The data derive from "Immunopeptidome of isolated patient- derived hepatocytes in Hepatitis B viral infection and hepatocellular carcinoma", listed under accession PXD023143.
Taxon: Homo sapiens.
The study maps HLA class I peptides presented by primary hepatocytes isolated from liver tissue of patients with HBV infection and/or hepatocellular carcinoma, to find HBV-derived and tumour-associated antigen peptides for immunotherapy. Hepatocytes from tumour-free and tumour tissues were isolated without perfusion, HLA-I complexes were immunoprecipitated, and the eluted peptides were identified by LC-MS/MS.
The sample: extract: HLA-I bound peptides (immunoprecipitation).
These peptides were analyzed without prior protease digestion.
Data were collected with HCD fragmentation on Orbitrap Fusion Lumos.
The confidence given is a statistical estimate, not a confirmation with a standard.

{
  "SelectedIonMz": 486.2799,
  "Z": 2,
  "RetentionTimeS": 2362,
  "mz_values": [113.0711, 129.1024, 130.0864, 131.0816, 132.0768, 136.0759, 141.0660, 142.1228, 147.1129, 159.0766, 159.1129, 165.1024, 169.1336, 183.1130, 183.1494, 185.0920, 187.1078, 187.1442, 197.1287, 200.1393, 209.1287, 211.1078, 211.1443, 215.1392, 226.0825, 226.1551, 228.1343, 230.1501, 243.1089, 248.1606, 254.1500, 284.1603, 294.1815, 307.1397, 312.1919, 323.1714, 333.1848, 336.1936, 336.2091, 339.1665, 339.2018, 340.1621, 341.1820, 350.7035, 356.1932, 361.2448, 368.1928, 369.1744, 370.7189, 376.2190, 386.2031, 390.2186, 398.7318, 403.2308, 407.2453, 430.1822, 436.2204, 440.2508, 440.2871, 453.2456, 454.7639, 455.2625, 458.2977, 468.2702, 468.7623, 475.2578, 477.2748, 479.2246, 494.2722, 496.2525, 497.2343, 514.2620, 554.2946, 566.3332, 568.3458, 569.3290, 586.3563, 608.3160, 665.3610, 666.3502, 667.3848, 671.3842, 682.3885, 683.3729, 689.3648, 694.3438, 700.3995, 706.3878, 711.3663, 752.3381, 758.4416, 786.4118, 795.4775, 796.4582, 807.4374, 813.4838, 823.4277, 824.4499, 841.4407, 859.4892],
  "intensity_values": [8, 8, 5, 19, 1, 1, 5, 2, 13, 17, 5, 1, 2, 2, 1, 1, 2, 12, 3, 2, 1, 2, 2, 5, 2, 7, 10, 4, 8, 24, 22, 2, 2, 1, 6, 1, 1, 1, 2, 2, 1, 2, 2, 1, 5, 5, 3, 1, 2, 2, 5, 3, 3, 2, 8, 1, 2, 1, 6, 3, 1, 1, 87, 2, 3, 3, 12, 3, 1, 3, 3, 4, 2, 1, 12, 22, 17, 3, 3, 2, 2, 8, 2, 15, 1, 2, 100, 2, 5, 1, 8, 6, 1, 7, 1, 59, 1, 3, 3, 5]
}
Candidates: {"GTLNQPLTK": "very high, 99%"}
Error: +0.5 ppm
Share of listed intensity explained: 81%
Bond coverage: 7 of 8
Source protein: Activating signal cointegrator 1 (TRIP4, Q15650)
Residues: 359-367
Observed mass: 970.545 Da
What each peak is: 129.1024 -> y1-18; 130.0864 -> y1-17; 131.0816 -> a2; 141.0660 -> b2-18; 147.1129 -> y1; 159.0766 -> b2; 183.1494 -> internal PL-28; 187.1442 -> internal TL-28; 197.1287 -> internal TL-18; 200.1393 -> internal LN-28; 211.1443 -> internal PL; 215.1392 -> internal TL; 228.1343 -> internal LN; 230.1501 -> y2-18; 243.1089 -> internal NQ; 248.1606 -> y2; 254.1500 -> b3-18; 294.1815 -> internal PLT-18; 312.1919 -> internal PLT; 339.2018 -> internal QPL; 340.1621 -> internal NQP; 350.7035 -> y6(2+); 356.1932 -> internal LNQ; 361.2448 -> y3; 368.1928 -> b4-18; 369.1744 -> b4-17; 386.2031 -> b4; 398.7318 -> y7-17(2+); 407.2453 -> y7(2+); 440.2508 -> internal QPLT; 440.2871 -> y4-18; 453.2456 -> internal LNQP; 458.2977 -> y4; 477.2748 -> p-18(2+); 496.2525 -> b5-18; 497.2343 -> b5-17; 514.2620 -> b5; 568.3458 -> y5-18; 569.3290 -> y5-17; 586.3563 -> y5; 682.3885 -> y6-18; 683.3729 -> y6-17; 700.3995 -> y6; 706.3878 -> b7-18; 795.4775 -> y7-18; 796.4582 -> y7-17; 807.4374 -> b8-18; 813.4838 -> y7